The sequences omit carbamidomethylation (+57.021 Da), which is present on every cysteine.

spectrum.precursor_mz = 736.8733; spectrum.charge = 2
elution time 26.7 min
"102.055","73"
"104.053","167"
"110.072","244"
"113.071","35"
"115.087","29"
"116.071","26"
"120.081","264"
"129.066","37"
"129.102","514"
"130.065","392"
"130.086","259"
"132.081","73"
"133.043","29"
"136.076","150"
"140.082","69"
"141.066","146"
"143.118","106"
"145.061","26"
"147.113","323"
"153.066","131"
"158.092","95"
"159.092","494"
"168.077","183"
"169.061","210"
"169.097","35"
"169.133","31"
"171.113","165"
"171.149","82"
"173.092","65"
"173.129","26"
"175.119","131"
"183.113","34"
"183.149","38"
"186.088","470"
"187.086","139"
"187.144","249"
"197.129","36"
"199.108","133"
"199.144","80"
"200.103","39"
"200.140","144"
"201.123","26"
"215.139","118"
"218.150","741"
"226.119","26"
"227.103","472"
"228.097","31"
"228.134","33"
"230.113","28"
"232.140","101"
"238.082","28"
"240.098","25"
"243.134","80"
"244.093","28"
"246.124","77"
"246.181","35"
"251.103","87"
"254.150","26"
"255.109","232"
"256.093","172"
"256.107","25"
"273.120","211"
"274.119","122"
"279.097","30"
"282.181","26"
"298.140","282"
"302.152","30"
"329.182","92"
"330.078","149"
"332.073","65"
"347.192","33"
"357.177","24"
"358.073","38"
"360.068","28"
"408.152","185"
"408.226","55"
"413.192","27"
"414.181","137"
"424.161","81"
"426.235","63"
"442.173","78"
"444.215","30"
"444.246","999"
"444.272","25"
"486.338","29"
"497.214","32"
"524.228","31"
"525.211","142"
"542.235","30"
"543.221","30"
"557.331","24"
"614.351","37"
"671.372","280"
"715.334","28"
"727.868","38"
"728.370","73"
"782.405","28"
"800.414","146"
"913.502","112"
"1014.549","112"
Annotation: 147.113: y1 | 218.150: y2 | 347.192: y3 | 444.246: y4 | 557.331: y5 | 614.351: y6 | 671.372: y7 | 800.414: y8 | 913.502: y9 | 1014.549: y10 | 186.088: b2 | 273.120: b3 | 129.102: y1-H2O | 130.086: y1-NH3 | 200.140: y2-H2O | 201.123: y2-NH3 | 329.182: y3-H2O | 426.235: y4-H2O | 782.405: y8-H2O | 168.077: b2-H2O | 169.061: b2-NH3 | 255.109: b3-H2O | 256.093: b3-NH3 | 442.173: b4-NH3 | 542.235: b5-H2O | 543.221: b5-NH3 | 158.092: a2 | 727.868: precursor-H2O++ | 143.118: int(GL-CO) | 145.061: int(GS) | 171.113: int(GL) | 187.144: int(TL-CO) | 197.129: int(TL-H2O) | 199.108: int(PE-CO) | 215.139: int(TL) | 227.103: int(PE) | 228.134: int(GGL) | 243.134: int(LE) | 244.093: int(EGG) | 246.124: int(SW-CO) | 256.107: int(SW-H2O) | 274.119: int(SW) | 298.140: int(PEA) | 357.177: int(LEGG) | 102.055: Imm-E | 159.092: Imm-W
Hits:
- QGSWTLEGGLPEAK (0.99)
Error: +0.9 ppm; Intensity explained: 67%; Bonds covered: 12 of 13; From protein: Carbamoyl phosphate synthase small chain (carA, A0AAW4AEB8); Location: 172-185; Species: Vibrio anguillarum; Precursor neutral mass: 1471.732 Da; Order not fixed by the main ion series: Q1-G2

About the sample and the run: Taxonomy: Vibrio anguillarum. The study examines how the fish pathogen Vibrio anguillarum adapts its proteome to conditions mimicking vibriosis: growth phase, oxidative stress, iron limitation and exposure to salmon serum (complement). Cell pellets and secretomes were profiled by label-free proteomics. Protease: trypsin. Instrument: Q Exactive (fragmentation by HCD).